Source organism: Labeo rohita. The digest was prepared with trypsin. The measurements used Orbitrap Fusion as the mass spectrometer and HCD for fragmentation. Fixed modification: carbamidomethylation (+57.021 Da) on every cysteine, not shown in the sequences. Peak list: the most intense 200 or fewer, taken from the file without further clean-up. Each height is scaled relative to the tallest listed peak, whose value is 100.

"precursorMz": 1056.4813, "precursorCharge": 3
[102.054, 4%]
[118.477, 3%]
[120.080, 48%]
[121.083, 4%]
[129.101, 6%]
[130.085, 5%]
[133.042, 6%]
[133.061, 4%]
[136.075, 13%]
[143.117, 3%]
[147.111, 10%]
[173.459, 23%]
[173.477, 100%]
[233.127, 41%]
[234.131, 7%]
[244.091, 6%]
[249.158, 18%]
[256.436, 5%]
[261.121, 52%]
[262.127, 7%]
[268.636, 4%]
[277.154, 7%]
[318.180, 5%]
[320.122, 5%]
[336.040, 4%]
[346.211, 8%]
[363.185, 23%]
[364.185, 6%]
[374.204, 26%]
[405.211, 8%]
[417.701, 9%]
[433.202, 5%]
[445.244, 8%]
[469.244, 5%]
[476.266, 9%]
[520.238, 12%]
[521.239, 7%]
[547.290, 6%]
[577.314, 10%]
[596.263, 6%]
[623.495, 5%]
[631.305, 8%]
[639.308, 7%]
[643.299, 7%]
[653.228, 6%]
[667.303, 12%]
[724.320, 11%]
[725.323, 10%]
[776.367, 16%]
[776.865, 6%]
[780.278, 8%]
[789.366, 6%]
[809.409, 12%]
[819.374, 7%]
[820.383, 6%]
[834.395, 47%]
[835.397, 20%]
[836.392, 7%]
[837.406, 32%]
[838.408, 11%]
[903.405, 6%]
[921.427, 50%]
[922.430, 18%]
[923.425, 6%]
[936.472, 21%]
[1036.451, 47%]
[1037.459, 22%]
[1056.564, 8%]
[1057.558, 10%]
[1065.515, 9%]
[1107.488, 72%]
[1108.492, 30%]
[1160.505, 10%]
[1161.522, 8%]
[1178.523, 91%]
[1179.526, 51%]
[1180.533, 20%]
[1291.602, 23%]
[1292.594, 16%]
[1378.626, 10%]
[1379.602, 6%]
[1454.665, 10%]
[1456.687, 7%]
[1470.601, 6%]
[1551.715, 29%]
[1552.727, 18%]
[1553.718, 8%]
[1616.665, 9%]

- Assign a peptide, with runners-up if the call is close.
  YIQDFGIVEEDCFPYIAADSPCTLSEK (0.99)

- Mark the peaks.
  y11 (1178.523) | y10 (1107.488) | internal PY (261.121) | y11 M+1 (1179.526) | y8 (921.427) | imm(F) (120.080) | y9 (1036.451) | y7 (834.395) | internal PY-28 (233.127) | b7 (837.406) | y10 M+1 (1108.492) | y14 (1551.715) | internal PYI (374.204) | y3 (363.185) | y12 (1291.602) | y9 M+1 (1037.459) | b8 (936.472) | y11 M+2 (1180.533) | y7 M+1 (835.397) | y14 M+1 (1552.727) | a2 (249.158) | y8 M+1 (922.430) | y14^2 (776.367) | imm(Y) (136.075) | a7 (809.409) | b5 (667.303) | b4 (520.238) | b7 M+1 (838.408) | b6 (724.320) | y11-18 (1160.505) | b6 M+1 (725.323) | y1 (147.111) | y5 (577.314) | y13 (1454.665) | b9 (1065.515) | y4 (476.266) | b13 (1616.665) | y7^2 (417.701) | b3 (405.211) | internal PYIA (445.244) | internal PYIAAD (631.305) | y14 M+2 (1553.718) | b2 (277.154) | a5 (639.308) | b4 M+1 (521.239) | internal PY-28 M+1 (234.131) | internal PY M+1 (262.127) | y14^2 M+1 (776.865) | internal QD (244.091) | y8 M+2 (923.425) | imm(C(cam)) (133.042) | y1-18 (129.101) | y3 M+1 (364.185) | internal DFGI (433.202) | internal FGI (318.180) | internal DFG (320.122) | y1-17 (130.085) | imm(E) (102.054) | imm(F) M+1 (121.083)